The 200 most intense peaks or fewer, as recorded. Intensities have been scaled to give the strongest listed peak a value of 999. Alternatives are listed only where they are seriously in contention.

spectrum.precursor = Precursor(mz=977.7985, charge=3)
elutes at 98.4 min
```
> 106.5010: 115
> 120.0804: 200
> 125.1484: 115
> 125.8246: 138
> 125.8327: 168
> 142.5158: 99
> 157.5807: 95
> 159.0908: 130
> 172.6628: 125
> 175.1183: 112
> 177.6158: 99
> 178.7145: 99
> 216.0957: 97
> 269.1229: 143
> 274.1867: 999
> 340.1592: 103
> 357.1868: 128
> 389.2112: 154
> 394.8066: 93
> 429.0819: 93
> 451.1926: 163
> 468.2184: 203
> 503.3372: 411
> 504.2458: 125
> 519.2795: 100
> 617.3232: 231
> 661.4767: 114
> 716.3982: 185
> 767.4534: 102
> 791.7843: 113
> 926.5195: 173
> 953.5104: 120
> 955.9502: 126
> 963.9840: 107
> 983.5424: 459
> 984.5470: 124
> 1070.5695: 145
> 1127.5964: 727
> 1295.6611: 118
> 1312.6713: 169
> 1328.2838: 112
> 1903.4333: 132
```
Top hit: QLGCGWAMSAPGNAQFGQGSGPIVLDDVR - 90%
Modified residues: none
Chemical formula: C126H195N37O40S2
Explained intensity: 61%
Bond coverage: 12 of 28
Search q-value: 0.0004
Protein: Scavenger receptor cysteine-rich domain-containing protein DMBT1 (DMBT1, Q9UGM3)
Organism: Homo sapiens
Order taken from the database: Q1-A10, P11-F16, G17-Q18, P22-I23
Annotated peaks:
* 175.1183 = y1
* 274.1867 = y2
* 389.2112 = y3
* 504.2458 = y4
* 617.3232 = y5
* 716.3982 = y6
* 926.5195 = y8
* 983.5424 = y9
* 1070.5695 = y10
* 1127.5964 = y11
* 1312.6713 = y13
* 963.9840 = y19++
* 1295.6611 = y13-NH3
* 269.1229 = internal PGN
* 340.1592 = internal APGN
* 468.2184 = internal PGNAQ
* 120.0804 = imm(F)
* 159.0908 = imm(W)
* 984.5470 = y9 M+1

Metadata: Organisms in this study: Mycobacterium tuberculosis and Homo sapiens. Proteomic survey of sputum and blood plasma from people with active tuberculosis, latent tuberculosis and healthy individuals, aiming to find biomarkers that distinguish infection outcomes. Sample details: extract: FASP tryptic digest. The digest was prepared with trypsin. Fragmentation by HCD; spectra measured on Q Exactive.